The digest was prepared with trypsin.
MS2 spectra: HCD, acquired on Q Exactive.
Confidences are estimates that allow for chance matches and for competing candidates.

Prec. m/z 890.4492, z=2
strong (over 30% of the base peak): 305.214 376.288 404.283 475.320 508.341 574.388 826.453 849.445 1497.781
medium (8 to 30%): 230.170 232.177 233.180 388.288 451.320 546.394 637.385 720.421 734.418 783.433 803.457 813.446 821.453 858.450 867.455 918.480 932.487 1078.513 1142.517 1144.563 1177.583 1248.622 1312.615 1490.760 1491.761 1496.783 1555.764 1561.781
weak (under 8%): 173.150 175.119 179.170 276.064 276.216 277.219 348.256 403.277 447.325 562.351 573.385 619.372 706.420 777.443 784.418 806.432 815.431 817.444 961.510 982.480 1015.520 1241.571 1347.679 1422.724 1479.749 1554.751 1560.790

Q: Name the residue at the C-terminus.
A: K (lysine).

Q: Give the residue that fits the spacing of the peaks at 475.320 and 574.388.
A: gap=99.068; residue=valine (V); residue mass=99.068

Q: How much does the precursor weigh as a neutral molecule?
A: 1778.884 Da, from (m/z − 1.00728) × 2.

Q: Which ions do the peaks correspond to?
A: 404.283 -> b1 | 475.320 -> b2 | 376.288 -> a1 | 574.388 -> b3 | 849.445 -> b5 | 305.214 -> whole tag | 508.341 -> y2 | 858.450 -> precursor-CH4SO 2+ | 451.320 -> y1 | 637.385 -> y3 | 720.421 -> y4-CH4SO | 734.418 -> b4 | 546.394 -> a3 | 821.453 -> a5 | 867.455 -> y5-CH4SO | 1142.517 -> y7-CH4SO | 932.487 -> b6-CH4SO | 1312.615 -> y9-CH4SO | 982.480 -> y6-CH4SO | 447.325 -> a2 | 276.064 -> C[+57.0215]D internal | 706.420 -> a4 | 619.372 -> y3-H2O | 784.418 -> y4

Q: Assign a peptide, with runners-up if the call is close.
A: [+304.2071]-VAVC[+57.0215]DM[+15.9949]M[+15.9949]EGK[+304.2071] (confidence 99%)

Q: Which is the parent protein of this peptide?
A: Ubiquitin-conjugating enzyme E2 Z (UBE2Z, Q9H832), residues 251 to 260.

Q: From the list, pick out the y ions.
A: y1, y2, y3 and y4.